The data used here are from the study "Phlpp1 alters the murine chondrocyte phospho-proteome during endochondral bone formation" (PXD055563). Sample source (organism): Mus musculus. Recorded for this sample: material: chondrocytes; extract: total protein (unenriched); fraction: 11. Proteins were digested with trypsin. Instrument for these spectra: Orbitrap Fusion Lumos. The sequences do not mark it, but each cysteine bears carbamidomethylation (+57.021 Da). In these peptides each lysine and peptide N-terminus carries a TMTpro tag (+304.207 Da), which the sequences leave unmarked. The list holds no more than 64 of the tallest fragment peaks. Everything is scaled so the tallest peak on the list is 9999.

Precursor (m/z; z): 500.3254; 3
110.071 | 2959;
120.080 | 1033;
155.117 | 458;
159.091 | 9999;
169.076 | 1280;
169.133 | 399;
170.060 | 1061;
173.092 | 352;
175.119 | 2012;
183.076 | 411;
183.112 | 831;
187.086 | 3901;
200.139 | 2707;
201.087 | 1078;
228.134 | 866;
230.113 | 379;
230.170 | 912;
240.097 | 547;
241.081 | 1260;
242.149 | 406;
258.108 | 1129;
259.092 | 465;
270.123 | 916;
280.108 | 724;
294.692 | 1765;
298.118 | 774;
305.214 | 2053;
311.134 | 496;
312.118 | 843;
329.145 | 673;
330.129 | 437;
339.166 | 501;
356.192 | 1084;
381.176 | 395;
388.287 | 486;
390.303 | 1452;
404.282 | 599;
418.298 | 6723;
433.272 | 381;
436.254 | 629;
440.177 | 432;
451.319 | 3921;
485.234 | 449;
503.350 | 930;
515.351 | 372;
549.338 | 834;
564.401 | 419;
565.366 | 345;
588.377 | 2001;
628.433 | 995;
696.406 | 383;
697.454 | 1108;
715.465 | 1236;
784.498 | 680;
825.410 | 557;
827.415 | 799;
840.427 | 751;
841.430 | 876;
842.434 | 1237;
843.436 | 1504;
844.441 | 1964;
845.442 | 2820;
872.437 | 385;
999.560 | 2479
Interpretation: IPLSPVHK
Estimated confidence: secure
Other candidates: -
Formula: C58[13C]14H121N13[15N]4O16 | Share of listed intensity explained: 30% | Cleavages seen: 6 of 7 | Source protein: Ectonucleotide pyrophosphatase/phosphodiesterase family member 1 (Enpp1, P06802) | Order not fixed by the main ion series: P5-V6
Marked peaks: 110.071 immonium H, 294.692 y2 2+, 305.214 whole tag, 390.303 a1, 418.298 b1, 451.319 y1, 515.351 b2, 588.377 y2, 628.433 b3, 697.454 b4-H2O, 715.465 b4, 784.498 y4